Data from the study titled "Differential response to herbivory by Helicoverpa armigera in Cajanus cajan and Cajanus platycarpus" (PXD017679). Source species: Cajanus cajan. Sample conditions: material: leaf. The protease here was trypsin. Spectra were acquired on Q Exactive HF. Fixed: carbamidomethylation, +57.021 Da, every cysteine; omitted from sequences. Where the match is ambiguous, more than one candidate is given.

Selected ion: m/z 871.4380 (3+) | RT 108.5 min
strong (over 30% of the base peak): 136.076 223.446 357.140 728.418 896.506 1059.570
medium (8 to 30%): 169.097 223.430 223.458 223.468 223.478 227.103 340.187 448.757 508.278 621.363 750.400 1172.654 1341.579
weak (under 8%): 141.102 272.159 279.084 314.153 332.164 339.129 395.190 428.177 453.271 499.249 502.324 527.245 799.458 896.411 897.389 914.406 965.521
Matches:
#1 MSIASFYNPGSDAVIYPAPELLEK (90%)
Calculated mass: 2611.2880 Da
Share of listed intensity explained: 78%
Bonds covered: 9 of 23
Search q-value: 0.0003
From protein: aminocyclopropanecarboxylate oxidase (KK1_005770, A0A151U1I2)
Position in protein: 245-268
Organism: Cajanus cajan
Residues whose order the peaks leave open: M1-I3, A4-N8, P9-A13, P19-E20, L21-K24
Assigned peaks:
  502.324 y4
  728.418 y6
  799.458 y7
  896.506 y8
  448.757 y8++
  1059.570 y9
  1172.654 y10
  332.164 b3
  914.406 b8
  1341.579 b13
  314.153 b3-H2O
  141.102 internal PA-CO
  169.097 internal PA
  227.103 internal PE
  272.159 internal SIA
  340.187 internal PEL
  357.140 internal PGSD
  395.190 internal PAPE
  428.177 internal PGSDA
  453.271 internal PELL
  508.278 internal PAPEL
  527.245 internal PGSDAV
  621.363 internal PAPELL
  136.076 Y immonium